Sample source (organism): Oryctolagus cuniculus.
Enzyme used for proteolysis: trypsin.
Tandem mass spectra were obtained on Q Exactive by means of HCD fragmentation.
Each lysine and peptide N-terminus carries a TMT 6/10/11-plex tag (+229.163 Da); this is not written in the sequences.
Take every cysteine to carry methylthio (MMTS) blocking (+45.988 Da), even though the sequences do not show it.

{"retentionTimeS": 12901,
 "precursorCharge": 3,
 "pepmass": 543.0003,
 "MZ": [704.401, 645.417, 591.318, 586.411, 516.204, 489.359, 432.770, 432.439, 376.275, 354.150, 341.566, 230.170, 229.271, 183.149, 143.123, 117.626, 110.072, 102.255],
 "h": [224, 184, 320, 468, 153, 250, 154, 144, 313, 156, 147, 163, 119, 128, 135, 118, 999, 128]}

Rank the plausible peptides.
{"VICILSHPIK": "secure"}

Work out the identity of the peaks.
110.072 = Imm-H, 586.411 = y3, 591.318 = b3, 376.275 = y1, 489.359 = y2, 704.401 = b4, 230.170 = whole tag

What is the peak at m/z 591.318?
Ion b3 is the peak at m/z 591.318: the first 3 residues (VIC), charge 1+.

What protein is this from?
Rab GDP dissociation inhibitor (GDI2, G1SNS5), residues 300 to 309 (shared; other genes: 1).

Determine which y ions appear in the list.
y1, y2 and y3.

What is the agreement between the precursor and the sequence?
Theory gives m/z 542.9995; the error is then +1.5 ppm.